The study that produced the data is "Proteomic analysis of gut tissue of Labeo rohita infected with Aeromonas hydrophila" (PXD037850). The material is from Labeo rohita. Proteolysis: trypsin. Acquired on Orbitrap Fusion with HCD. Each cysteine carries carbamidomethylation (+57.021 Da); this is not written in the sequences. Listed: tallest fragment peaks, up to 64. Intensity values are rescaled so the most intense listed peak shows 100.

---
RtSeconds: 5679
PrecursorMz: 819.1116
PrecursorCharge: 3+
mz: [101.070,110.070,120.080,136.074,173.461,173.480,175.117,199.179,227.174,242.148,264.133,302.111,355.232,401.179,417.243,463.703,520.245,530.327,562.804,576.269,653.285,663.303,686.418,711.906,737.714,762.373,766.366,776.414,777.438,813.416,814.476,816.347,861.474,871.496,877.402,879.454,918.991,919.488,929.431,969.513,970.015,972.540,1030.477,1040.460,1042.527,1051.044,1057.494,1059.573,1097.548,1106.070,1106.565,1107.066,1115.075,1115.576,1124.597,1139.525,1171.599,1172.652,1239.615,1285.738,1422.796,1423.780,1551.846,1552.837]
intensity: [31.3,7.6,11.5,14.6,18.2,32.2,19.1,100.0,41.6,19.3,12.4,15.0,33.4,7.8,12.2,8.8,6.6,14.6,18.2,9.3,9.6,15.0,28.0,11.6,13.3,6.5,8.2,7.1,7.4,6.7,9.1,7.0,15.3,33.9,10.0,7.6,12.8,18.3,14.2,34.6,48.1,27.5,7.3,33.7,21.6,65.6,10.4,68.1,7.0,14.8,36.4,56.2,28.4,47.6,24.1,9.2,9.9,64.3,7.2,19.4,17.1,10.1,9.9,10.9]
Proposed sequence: LLQYTDAVEHLLSTGQGVILER
Assignment confidence: secure, 99%
PTMs: none
Chemical formula: C109H179N29O35
Mass error: +0.5 ppm
Explained intensity: 74%
Cleavages seen: 18 of 21
Species: Labeo rohita
Measured neutral mass: 2454.313 Da
Order taken from the database: A7-V8, G17-V18, L20-E21
Interpreted peaks: imm. Q at 101.070; imm. H at 110.070; imm. Y at 136.074; y1 at 175.117; a2 at 199.179; b2 at 227.174; int(LQ) at 242.148; b3 at 355.232; y3 at 417.243; y4 at 530.327; y6 at 686.418; y13^2 at 711.906; y14^2 at 776.414; y7 at 814.476; y16^2 at 861.474; y8 at 871.496; y17^2 at 918.991; y17^2 13C at 919.488; y18^2 at 969.513; y18^2 13C at 970.015; y9 at 972.540; y19-17^2 at 1042.527; y19^2 at 1051.044; y10 at 1059.573; y20-18^2 at 1106.070; y20-17^2 at 1106.565; y20-17^2 13C at 1107.066; y20^2 at 1115.075; y20^2 13C at 1115.576; y21^2 at 1171.599; y11 at 1172.652; y12 at 1285.738; y13 at 1422.796; y14 at 1551.846; y14 13C at 1552.837